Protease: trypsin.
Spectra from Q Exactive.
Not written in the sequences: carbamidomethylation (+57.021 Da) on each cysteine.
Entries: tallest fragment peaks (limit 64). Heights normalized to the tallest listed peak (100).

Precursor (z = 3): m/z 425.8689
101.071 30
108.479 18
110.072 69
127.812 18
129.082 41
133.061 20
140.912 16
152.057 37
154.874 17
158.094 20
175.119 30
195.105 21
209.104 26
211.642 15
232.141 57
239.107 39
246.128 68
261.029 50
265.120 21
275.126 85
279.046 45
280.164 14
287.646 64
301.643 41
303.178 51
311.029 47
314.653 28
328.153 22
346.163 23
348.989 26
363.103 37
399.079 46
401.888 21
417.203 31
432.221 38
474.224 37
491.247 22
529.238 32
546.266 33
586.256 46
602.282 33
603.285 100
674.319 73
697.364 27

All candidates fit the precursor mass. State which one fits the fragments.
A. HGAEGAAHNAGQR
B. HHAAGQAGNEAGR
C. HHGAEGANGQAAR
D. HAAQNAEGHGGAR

Answer B: HHAAGQAGNEAGR. How many b and y ions does each candidate match? 2 for A, 14 for B, 2 for C and 3 for D.

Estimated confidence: 99%
Peak identities:
101.071: immonium Q
110.072: immonium H
158.094: y1-NH3
175.119: y1
209.104: b4^2
232.141: y2
265.120: y5-NH3^2
275.126: b2
301.643: b6^2
303.178: y3
328.153: b3-H2O
346.163: b3
417.203: b4
432.221: y4
474.224: b5
529.238: y5-NH3
546.266: y5
586.256: y6-NH3
602.282: b6
603.285: y6
674.319: y7